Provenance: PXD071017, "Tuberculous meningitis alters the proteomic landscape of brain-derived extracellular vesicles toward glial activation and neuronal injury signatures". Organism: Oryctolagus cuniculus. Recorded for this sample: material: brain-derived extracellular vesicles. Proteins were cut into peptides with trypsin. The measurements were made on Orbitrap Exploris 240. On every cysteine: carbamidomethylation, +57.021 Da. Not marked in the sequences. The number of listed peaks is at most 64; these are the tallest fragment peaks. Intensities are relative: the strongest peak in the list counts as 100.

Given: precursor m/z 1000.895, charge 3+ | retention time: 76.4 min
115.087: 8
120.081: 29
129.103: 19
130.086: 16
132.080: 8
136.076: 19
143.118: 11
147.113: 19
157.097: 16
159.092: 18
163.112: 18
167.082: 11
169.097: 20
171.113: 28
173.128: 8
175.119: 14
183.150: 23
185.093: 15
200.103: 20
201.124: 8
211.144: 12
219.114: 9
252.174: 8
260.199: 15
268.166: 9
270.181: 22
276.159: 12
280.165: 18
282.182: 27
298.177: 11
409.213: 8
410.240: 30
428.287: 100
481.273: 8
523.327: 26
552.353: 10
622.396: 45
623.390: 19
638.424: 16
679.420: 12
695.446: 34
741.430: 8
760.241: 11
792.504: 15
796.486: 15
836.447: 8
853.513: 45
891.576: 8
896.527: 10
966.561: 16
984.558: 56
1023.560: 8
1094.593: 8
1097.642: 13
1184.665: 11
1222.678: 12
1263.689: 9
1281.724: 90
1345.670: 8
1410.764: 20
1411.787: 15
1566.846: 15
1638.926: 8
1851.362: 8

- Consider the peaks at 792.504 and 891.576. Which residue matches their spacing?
  The difference is 99.072, which corresponds to valine (V), residue mass 99.068.

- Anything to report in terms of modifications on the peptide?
  No, none.

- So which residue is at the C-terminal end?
  It is lysine (K).

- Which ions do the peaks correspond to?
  {"y1-H2O": 129.103, "y1-NH3": 130.086, "a2": 143.118, "y1": 147.113, "int GV": 157.097, "imm. W": 159.092, "int PS-H2O": 167.082, "int PA": 169.097, "b2": 171.113, "int SI-CO": 173.128, "int PL-CO": 183.150, "int PS": 185.093, "int AQ": 200.103, "int SI": 201.124, "int PL": 211.144, "b3-H2O": 252.174, "y2": 260.199, "int GPI": 268.166, "b3": 270.181, "int PSI-H2O": 280.165, "int PLA": 282.182, "int PSI": 298.177, "int PLAQ": 410.240, "y4": 428.287, "int PLAQI": 523.327, "int PLAQIV": 622.396, "y6": 638.424, "b7": 679.420, "y7": 695.446, "b8": 792.504, "y8": 796.486, "y9": 853.513, "b9": 891.576, "y10": 984.558, "y11": 1097.642, "y12": 1184.665, "y13": 1281.724, "y14": 1410.764, "y16": 1566.846}

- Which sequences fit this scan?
  GLVPLAQIVSWAQAGVEPSIMGTGPIPAIK
Posterior probability: 0.99